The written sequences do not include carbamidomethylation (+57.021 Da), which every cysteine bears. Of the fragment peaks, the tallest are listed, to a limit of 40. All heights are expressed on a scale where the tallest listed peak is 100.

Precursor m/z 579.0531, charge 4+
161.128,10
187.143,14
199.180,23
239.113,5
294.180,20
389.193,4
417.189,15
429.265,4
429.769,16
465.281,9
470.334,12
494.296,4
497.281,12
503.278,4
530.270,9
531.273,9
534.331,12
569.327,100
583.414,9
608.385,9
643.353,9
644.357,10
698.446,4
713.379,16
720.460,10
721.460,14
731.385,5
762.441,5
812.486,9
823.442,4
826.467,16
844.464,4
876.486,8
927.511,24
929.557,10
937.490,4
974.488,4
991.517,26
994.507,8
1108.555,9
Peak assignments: nothing assigned
Ranking: unassigned
Neutral mass: 2312.183 Da

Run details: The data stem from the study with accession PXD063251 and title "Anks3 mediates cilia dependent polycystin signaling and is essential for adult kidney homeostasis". The sample analysed here came from Mus musculus. Sample details: strain: Pkd1 flox/flox; Pax8rtTA; TetOCre; material: primary kidney cell culture; extract: anti-Anks3 immunoprecipitate, 75 kDa gel band. Digestion protease: trypsin. Data were collected on Q Exactive Plus.